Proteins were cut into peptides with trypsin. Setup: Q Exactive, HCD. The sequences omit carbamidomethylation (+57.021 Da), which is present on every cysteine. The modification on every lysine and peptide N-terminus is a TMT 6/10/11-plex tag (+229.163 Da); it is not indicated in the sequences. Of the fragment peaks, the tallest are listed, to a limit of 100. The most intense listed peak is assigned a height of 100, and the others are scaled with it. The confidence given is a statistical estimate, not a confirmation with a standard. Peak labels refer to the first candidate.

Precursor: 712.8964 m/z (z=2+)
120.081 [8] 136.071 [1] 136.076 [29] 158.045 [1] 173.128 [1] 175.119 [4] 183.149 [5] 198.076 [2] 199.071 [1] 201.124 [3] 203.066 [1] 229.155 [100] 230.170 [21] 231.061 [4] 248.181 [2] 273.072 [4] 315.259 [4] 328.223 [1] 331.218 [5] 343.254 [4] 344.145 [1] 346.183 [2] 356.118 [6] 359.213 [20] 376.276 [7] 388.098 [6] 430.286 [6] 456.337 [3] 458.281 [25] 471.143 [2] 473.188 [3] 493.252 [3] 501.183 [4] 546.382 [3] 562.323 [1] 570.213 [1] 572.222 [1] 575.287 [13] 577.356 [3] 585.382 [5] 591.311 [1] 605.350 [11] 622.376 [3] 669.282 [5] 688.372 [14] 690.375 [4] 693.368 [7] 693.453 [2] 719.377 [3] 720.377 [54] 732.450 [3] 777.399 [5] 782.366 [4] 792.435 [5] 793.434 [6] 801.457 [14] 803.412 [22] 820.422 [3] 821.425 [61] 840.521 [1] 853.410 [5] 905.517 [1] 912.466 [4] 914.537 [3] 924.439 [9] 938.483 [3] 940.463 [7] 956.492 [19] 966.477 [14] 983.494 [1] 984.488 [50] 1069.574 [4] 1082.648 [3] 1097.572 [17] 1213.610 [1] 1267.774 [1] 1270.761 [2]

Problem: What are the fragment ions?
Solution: 229.155 y2 +PI | 328.223 y3 +V | 359.213 b1 +E | 458.281 b2 +V | 605.350 b3 +F | 720.377 b4 +D | 821.425 b5 +T | 984.488 b6 +Y | 1097.572 b7 +L | 803.412 b5-H2O | 966.477 b6-H2O | 331.218 a1 | 430.286 a2 | 577.356 a3 | 793.434 a5 | 956.492 a6 | 1069.574 a7 | 120.081 imm. F | 136.076 imm. Y | 230.170 cleaved tag

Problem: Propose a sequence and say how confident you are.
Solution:
1. EVFDTYLVPI - secure